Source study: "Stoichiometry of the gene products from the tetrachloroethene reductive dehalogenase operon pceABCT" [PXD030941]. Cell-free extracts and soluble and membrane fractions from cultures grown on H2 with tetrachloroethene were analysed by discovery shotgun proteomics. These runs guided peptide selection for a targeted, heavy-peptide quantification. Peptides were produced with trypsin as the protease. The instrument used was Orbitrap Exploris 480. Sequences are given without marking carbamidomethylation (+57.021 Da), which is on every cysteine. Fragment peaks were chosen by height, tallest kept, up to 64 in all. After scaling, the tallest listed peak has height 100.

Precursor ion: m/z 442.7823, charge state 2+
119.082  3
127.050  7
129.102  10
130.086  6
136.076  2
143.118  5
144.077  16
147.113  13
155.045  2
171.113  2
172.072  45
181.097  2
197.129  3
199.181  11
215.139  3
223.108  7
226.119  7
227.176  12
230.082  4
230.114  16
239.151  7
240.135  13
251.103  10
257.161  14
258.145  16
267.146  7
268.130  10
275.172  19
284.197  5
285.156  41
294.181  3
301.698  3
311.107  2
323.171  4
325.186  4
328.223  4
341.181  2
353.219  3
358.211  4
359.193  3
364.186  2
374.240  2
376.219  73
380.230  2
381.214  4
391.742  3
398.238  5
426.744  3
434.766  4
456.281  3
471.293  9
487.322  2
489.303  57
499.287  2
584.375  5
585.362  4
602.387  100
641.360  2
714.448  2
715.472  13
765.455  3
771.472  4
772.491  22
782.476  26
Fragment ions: y1 = 147.113, y2 = 275.172, y3 = 374.240, y4 = 487.322, y6 = 714.448, y7 = 771.472, b2 = 171.113, b3 = 285.156, b4 = 398.238, y1-H2O = 129.102, y1-NH3 = 130.086, y2-NH3 = 258.145, b3-H2O = 267.146, b3-NH3 = 268.130, b4-H2O = 380.230, b4-NH3 = 381.214, a2 = 143.118, a3 = 257.161
Best match: IGNLIVQK, probability 0.99
PTMs: none; Formula: C40H73N11O11; Calculated mass: 883.5491 Da; Mass error: +1.1 ppm; Explained intensity: 23%; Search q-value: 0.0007; Measured neutral mass: 883.550 Da; Order not fixed by the main ion series: none
Probable second peptide in the scan: NGLLITQK, charge 2, m/z 443.77; its peaks: b2 = 172.072, y3 = 376.219, y4 = 489.303, y5 = 602.387, y6 = 715.472, y7 = 772.491